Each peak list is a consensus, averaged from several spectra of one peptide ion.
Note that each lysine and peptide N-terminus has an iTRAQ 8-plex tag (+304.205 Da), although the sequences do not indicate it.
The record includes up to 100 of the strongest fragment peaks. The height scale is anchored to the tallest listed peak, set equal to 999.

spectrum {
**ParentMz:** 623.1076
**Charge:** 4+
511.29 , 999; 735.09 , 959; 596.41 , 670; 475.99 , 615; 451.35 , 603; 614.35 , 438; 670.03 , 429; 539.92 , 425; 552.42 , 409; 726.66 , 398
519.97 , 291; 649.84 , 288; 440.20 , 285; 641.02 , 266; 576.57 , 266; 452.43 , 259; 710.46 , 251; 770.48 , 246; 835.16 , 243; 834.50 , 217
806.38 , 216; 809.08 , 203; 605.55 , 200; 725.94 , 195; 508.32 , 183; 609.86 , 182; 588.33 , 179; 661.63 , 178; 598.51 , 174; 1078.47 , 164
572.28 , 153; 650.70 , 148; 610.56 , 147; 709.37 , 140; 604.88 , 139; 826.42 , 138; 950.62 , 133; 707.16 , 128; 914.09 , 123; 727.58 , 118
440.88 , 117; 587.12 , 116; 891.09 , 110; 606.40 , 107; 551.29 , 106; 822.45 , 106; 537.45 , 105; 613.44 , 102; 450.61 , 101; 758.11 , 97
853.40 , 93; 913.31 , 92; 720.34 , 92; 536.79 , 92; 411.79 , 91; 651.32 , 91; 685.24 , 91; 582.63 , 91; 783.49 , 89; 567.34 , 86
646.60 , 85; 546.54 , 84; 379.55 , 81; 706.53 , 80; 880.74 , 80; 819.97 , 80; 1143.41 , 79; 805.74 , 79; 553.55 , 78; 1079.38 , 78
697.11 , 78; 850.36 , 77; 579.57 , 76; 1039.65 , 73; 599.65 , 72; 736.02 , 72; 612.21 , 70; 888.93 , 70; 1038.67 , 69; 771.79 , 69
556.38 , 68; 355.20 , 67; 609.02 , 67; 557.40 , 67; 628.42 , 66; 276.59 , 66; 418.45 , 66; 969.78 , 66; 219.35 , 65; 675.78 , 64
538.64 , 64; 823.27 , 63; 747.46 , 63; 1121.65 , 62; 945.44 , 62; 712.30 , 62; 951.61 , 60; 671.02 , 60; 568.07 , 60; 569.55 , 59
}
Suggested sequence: WAM[Oxidation]LGAAGIFIPEFLTK [moderate, 65%]; else W[Oxidation]AMLGAAGIFIPEFLTK [very weak, 35%]
Protein: Photosystem I chlorophyll a/b-binding protein 2, chloroplastic (LHCA2, Q9SYW8)
Marked peaks (best match):
y1 +K 451.35
y2 +T 552.42
y6 1038.67
y6++ 519.97
y7++ +I 576.57
y8++ +F 649.84
y9++ +I 706.53
y10++ +G 735.09
y11++ +A 770.48
y13++ +GA 834.50
y14++ +L 891.09
b3 +WAM[Oxidation] 709.37
b4 +L 822.45
b6 +GA 950.62
b6++ 475.99
b7++ +A 511.29
b8 +G 1078.47
b8++ 539.92
b9++ +I 596.41
b10++ +F 670.03
b11++ +I 726.66
b14++ +PEF 913.31
b15++ +L 969.78
y2 iso1 553.55
b4 iso1 823.27
b6 iso1 951.61
b8 iso1 1079.38

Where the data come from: The sample analysed here came from Arabidopsis thaliana. Fragmentation: CID. Fragments were measured at unit resolution, so match them within 0.5 m/z.